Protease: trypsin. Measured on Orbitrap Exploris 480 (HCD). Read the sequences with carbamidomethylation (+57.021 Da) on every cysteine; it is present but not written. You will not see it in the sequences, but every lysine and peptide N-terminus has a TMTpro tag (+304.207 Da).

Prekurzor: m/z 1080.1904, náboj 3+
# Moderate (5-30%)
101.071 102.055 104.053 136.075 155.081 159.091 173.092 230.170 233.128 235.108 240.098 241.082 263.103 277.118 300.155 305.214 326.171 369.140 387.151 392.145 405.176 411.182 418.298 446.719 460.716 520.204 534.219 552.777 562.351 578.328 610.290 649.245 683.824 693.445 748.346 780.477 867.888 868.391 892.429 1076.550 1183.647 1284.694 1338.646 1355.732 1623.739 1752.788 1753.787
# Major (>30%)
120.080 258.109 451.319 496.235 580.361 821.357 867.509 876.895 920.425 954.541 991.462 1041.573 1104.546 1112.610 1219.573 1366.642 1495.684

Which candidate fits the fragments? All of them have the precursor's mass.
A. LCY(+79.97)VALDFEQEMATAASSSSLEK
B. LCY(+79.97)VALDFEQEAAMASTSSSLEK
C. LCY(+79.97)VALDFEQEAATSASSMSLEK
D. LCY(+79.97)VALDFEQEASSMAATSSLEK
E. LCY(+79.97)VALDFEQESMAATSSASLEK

Option A: LCY(+79.97)VALDFEQEMATAASSSSLEK. Matches (b and y ions) = 22 for A, 17 for B, 15 for C, 16 for D and 15 for E.

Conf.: very high, 99%
Fragment ions: {"451.319": "y1+", "580.361": "y2+", "693.445": "y3+", "780.477": "y4+", "867.509": "y5+", "954.541": "y6+", "1041.573": "y7+", "1112.610": "y8+", "1183.647": "y9+", "1284.694": "y10+", "1355.732": "y11+", "418.298": "b1+", "578.328": "b2+", "821.357": "b3+", "920.425": "b4+", "991.462": "b5+", "1104.546": "b6+", "1219.573": "b7+", "1366.642": "b8+", "1495.684": "b9+", "1623.739": "b10+", "1752.788": "b11+", "562.351": "y2-H2O+", "892.429": "a4+", "1076.550": "a6+", "1338.646": "a8+", "155.081": "internal-AT-H2O", "173.092": "internal-AT", "235.108": "internal-DF-CO", "240.098": "internal-EQ-H2O", "258.109": "internal-EQ", "263.103": "internal-DF", "277.118": "internal-FE", "300.155": "internal-ALD", "369.140": "internal-EQE-H2O", "387.151": "internal-EQE", "392.145": "internal-DFE", "405.176": "internal-FEQ", "520.204": "internal-DFEQ", "534.219": "internal-FEQE", "101.071": "immonium Q", "102.055": "immonium E", "104.053": "immonium M", "120.080": "immonium F", "136.075": "immonium Y", "305.214": "intact tag", "1753.787": "b11+ isotope"}